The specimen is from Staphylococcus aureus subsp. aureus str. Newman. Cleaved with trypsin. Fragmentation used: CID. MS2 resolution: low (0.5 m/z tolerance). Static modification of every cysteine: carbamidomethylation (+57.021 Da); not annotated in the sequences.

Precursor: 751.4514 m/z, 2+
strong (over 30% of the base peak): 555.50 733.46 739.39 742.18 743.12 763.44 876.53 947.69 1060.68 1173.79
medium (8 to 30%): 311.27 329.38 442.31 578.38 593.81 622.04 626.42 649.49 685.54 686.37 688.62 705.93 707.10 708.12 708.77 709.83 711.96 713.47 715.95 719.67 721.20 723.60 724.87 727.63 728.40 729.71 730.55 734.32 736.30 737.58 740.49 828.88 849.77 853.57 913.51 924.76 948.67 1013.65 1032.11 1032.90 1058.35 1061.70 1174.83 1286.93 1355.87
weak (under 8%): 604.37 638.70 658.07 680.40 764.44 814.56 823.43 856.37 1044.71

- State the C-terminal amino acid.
  K, that is, lysine.

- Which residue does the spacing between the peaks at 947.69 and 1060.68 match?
  Gap 112.99: leucine or isoleucine (L/I), residue mass 113.08.

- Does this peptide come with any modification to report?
  No modification to report.

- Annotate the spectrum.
  578.38 (y6) | 649.49 (y7) | 763.44 (y8) | 876.53 (y9) | 947.69 (y10) | 1060.68 (y11) | 1173.79 (y12) | 1286.93 (y13) | 329.38 (b3) | 442.31 (b4) | 555.50 (b5) | 626.42 (b6) | 739.39 (b7) | 853.57 (b8) | 924.76 (b9) | 622.04 (b13^2+) | 1355.87 (b14) | 311.27 (b3-H2O) | 742.18 (parent-H2O^2+) | 740.49 (b7 M+1) | 764.44 (y8 M+1) | 948.67 (y10 M+1) | 1061.70 (y11 M+1) | 1174.83 (y12 M+1)

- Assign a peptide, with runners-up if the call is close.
  SKLILAINAGSSSLK
How sure: 99%

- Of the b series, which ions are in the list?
  b3, b4, b5, b6, b7, b8, b9, b13 and b14.

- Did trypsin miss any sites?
  1 missed: after K2.

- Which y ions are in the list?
  y6, y7, y8, y9, y10, y11, y12 and y13.

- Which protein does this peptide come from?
  Acetate kinase (ackA, A6QHP5), residues 2 to 16.